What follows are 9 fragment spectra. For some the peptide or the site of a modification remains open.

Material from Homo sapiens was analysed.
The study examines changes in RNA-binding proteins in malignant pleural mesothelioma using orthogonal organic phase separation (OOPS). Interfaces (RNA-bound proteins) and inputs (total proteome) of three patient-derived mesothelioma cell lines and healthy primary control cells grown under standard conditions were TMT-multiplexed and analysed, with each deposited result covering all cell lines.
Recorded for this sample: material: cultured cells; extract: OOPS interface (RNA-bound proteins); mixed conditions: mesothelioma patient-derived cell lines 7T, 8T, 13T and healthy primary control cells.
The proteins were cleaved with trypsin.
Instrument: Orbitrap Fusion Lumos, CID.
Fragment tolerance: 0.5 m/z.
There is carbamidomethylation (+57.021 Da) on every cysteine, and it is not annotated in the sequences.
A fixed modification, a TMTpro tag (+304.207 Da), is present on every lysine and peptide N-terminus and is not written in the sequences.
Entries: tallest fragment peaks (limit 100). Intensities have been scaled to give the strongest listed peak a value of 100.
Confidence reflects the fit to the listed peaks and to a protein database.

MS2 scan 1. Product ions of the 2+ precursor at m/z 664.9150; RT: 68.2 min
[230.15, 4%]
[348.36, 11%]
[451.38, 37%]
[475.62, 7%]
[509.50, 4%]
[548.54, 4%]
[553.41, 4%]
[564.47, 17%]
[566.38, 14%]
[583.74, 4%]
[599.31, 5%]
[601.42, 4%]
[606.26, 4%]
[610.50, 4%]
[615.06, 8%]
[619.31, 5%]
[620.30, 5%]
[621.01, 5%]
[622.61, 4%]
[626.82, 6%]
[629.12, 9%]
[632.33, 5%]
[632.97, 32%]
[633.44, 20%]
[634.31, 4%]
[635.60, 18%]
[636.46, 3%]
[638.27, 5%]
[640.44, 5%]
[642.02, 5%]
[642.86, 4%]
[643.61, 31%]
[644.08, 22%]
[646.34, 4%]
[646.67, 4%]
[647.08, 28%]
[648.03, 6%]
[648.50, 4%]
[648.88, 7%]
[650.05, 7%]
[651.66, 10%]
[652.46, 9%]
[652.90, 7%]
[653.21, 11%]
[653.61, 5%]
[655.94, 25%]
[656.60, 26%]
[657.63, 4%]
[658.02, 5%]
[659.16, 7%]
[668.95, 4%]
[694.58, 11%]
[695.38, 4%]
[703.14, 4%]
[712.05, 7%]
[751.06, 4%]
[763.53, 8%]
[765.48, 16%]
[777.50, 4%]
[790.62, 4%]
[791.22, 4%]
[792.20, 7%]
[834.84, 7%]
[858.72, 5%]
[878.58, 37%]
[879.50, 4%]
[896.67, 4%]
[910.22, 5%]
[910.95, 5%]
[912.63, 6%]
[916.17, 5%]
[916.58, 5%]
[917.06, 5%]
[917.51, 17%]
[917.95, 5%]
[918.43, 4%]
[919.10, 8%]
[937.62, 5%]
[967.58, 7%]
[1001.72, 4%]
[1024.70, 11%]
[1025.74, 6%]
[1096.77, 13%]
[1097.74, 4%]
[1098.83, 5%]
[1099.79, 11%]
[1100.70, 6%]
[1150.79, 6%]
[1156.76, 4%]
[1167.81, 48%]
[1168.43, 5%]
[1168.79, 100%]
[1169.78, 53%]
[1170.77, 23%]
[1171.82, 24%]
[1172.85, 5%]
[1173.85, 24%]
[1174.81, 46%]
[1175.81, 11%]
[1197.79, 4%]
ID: GGFQALK (0.70) or another sequence or form (0.30)
Observed mass: 1327.815 Da
What each peak is: 451.38 y1, 564.47 y2, 635.60 y3, 763.53 y4, 967.58 y6, 566.38 b3, 694.58 b4, 765.48 b5, 878.58 b6, 655.94 prec-H2O²⁺, 636.46 y3 isotope, 695.38 b4 isotope, 879.50 b6 isotope

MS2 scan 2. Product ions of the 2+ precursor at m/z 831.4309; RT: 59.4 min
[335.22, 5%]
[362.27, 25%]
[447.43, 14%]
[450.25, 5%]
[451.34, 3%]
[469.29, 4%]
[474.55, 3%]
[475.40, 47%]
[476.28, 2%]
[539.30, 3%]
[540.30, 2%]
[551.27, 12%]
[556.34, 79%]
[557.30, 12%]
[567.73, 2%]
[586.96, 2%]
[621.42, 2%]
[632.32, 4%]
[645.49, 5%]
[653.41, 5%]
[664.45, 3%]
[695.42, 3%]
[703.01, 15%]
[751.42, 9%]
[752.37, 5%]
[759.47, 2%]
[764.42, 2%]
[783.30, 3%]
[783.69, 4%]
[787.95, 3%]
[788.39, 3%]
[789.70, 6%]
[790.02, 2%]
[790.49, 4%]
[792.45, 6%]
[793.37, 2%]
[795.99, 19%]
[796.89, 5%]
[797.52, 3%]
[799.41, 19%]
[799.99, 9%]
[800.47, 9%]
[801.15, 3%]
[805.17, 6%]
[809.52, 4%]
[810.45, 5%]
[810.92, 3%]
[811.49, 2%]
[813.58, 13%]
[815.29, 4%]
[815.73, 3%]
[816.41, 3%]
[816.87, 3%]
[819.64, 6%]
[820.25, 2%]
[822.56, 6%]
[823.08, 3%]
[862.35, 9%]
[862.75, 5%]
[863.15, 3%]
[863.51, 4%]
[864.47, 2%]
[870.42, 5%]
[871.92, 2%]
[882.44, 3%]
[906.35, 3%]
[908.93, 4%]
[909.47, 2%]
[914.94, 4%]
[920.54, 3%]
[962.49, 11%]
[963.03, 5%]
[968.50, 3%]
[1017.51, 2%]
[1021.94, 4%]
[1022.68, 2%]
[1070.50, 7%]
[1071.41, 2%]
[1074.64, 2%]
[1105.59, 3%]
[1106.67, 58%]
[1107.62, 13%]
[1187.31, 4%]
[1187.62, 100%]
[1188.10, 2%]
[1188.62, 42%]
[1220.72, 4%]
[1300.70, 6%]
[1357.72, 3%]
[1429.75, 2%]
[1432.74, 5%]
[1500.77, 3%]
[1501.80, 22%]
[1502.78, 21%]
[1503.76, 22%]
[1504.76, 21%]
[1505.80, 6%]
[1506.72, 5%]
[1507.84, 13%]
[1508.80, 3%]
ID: no confident match
Observed mass: 1660.847 Da

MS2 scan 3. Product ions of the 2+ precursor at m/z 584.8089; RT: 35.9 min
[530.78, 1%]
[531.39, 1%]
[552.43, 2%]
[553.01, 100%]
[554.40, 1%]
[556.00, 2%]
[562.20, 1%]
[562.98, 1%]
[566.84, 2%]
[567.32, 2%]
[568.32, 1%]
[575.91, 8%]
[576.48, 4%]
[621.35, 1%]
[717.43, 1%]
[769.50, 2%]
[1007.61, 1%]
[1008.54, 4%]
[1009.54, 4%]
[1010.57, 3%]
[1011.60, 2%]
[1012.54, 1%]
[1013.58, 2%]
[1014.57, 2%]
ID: no confident match
Observed mass: 1167.603 Da

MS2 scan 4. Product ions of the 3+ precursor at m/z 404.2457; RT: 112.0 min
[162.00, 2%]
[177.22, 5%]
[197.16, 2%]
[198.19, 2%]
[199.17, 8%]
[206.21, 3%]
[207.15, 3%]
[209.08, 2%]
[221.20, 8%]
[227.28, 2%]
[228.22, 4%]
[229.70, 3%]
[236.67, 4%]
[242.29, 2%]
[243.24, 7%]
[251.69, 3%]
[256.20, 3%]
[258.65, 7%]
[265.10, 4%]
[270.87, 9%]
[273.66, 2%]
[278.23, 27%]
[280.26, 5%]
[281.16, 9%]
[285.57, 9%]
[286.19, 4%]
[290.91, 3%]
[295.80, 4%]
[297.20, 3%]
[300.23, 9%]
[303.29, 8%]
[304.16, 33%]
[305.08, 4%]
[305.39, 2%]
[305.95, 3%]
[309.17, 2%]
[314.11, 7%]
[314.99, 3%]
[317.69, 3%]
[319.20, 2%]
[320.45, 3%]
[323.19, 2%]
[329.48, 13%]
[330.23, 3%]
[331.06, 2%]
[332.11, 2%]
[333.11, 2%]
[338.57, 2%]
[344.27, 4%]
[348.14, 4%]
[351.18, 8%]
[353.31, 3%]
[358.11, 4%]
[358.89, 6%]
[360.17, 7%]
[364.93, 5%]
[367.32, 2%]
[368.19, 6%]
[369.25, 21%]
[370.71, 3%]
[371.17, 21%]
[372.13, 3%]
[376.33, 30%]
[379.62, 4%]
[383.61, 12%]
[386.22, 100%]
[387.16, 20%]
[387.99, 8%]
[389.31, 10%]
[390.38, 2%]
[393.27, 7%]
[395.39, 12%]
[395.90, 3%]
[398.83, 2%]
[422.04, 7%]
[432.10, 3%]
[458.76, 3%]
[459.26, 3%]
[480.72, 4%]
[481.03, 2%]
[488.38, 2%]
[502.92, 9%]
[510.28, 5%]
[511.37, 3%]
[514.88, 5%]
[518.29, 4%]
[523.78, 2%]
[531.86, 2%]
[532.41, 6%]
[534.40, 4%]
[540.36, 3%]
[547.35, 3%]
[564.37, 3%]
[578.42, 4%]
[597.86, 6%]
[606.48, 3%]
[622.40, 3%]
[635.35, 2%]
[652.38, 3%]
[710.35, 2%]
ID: unassigned
Observed mass: 1209.715 Da

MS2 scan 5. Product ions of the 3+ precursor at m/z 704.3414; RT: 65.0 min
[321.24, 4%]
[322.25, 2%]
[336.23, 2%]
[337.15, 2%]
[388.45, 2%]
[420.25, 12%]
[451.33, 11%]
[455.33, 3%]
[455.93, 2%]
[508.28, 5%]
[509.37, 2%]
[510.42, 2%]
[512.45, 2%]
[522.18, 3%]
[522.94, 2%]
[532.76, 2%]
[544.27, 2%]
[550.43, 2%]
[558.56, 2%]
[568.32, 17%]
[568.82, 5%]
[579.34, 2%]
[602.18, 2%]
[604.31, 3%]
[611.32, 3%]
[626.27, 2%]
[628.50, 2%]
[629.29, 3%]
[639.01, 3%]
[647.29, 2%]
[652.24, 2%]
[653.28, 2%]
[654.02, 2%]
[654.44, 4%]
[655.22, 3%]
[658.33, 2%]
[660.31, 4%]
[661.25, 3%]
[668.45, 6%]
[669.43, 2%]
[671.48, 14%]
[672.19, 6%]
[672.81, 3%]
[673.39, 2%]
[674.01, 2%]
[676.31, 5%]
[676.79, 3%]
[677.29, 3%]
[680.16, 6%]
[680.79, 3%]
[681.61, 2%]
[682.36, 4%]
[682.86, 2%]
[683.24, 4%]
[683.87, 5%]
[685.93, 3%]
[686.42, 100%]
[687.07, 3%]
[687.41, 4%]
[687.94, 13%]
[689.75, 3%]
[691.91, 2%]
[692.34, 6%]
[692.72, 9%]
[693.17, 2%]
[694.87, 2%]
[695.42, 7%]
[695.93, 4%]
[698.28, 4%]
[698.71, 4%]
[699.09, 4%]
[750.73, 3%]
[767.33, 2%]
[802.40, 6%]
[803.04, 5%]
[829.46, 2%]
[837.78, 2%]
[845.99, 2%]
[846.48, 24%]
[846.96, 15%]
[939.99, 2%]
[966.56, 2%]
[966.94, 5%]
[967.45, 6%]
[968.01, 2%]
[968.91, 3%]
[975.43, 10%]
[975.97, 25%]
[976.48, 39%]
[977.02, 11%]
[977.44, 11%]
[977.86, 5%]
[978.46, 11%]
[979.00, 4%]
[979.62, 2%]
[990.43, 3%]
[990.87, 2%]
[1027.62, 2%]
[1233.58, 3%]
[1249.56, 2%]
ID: none found
Observed mass: 2110.002 Da

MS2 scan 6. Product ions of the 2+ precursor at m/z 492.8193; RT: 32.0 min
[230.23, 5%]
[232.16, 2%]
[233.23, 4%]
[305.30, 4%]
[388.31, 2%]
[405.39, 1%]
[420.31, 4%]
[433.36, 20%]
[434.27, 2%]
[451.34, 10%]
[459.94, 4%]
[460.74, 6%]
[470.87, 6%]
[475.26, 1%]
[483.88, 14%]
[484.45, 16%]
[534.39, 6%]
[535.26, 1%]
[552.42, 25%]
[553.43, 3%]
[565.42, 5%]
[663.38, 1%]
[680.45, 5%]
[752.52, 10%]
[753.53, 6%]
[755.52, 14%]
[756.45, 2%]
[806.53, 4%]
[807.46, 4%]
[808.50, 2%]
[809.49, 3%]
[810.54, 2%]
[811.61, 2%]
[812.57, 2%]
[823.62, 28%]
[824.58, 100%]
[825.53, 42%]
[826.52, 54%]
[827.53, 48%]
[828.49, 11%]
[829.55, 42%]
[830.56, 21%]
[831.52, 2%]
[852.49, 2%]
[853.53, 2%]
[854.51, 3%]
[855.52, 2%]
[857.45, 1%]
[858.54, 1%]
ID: not identified
Observed mass: 983.624 Da

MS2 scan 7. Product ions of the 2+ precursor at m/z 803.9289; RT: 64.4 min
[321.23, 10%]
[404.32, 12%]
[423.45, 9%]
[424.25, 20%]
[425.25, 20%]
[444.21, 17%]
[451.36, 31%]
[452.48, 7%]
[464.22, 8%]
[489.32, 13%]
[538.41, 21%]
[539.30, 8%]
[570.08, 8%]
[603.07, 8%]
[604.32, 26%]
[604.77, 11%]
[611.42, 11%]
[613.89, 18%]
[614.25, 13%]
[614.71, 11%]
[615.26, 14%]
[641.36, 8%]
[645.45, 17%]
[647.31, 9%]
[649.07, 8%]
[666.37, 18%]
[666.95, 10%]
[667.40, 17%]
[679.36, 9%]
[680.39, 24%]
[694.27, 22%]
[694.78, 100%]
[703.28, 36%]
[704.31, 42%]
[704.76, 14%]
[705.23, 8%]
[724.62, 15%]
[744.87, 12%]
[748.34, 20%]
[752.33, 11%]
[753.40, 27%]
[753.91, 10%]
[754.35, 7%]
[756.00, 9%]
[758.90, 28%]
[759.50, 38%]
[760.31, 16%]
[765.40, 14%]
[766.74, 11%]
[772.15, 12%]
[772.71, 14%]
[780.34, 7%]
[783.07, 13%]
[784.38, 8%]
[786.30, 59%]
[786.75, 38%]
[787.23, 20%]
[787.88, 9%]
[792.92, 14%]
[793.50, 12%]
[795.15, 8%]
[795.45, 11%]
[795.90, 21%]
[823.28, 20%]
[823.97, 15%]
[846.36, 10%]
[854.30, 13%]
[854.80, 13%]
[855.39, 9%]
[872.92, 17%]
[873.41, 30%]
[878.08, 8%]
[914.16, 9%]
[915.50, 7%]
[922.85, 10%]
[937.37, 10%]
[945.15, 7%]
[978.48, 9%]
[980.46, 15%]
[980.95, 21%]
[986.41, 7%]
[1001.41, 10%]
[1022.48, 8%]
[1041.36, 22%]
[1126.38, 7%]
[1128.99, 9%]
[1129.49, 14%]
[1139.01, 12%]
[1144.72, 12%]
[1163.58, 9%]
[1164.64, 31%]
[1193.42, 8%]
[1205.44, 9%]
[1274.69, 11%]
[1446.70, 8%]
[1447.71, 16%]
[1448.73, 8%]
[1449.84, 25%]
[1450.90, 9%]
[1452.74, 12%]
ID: none found
Observed mass: 1605.843 Da

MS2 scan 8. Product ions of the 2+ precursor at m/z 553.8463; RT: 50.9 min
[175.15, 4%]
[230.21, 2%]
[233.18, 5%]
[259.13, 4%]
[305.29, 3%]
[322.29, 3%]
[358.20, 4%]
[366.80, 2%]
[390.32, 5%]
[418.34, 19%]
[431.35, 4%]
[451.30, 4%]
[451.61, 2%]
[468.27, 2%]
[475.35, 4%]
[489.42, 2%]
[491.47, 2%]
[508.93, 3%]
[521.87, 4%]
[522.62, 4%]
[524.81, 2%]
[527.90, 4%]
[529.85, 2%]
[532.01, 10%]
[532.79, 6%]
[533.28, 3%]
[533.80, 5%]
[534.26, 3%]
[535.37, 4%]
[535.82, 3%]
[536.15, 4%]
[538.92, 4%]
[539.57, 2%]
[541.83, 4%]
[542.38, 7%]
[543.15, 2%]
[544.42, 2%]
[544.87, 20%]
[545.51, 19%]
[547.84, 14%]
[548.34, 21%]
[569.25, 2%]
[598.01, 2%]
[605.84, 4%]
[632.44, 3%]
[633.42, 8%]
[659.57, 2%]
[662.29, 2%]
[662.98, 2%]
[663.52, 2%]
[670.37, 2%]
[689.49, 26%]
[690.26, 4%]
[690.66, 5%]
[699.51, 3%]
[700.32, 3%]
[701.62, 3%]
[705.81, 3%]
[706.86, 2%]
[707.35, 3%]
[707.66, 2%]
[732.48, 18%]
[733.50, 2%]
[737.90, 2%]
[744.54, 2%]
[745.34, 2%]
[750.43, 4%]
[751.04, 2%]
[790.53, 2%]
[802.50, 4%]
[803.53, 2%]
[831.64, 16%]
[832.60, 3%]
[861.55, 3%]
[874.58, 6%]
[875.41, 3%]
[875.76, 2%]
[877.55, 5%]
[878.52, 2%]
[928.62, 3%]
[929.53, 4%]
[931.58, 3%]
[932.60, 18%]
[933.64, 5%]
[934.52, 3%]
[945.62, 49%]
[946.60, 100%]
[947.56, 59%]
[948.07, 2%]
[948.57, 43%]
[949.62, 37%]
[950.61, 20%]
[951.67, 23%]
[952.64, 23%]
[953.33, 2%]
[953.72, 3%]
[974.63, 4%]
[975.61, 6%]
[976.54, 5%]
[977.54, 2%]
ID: LGSAVVTR (0.90)
Modified residues: only the fixed ones | Precursor error: +0.0 ppm | Observed mass: 1105.678 Da | Residues whose order the peaks leave open: S3-A4
What each peak is: 175.15 y1, 632.44 y6, 689.49 y7, 418.34 b1, 475.35 b2, 633.42 b4, 732.48 b5, 831.64 b6, 932.60 b7, 259.13 y2-NH3, 358.20 y3-NH3, 544.42 b3-H2O, 390.32 a1, 544.87 prec-H2O²⁺, 733.50 b5 isotope, 832.60 b6 isotope, 933.64 b7 isotope

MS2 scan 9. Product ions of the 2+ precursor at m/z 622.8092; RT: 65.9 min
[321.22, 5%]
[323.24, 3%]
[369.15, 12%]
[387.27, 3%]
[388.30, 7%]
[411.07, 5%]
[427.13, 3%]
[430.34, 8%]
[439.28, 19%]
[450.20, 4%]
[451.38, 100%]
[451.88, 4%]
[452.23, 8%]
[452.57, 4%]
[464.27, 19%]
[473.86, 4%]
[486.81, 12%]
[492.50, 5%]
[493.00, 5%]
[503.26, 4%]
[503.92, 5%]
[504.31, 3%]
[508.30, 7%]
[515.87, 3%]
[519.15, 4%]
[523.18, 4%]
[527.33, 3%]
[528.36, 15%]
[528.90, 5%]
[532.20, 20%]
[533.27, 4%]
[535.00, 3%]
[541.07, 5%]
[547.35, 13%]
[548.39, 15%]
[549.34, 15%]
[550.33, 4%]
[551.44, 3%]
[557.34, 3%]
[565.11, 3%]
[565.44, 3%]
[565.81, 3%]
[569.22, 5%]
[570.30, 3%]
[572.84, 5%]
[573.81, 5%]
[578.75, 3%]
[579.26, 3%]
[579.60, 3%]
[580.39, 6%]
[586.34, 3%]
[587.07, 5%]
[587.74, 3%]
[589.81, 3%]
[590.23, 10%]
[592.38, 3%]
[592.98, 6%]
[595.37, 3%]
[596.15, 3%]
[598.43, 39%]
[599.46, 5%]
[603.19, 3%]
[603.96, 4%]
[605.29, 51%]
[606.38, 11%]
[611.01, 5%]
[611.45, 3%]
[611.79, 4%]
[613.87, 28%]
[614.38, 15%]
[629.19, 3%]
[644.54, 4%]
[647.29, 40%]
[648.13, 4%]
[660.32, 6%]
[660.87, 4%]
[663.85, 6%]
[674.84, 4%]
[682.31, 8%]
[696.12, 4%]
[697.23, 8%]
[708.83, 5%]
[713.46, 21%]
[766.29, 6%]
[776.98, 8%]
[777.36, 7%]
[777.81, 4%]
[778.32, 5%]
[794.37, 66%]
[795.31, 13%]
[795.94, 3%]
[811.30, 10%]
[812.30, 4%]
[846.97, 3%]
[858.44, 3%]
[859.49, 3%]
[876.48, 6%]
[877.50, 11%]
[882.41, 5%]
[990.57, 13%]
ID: unknown
Observed mass: 1243.604 Da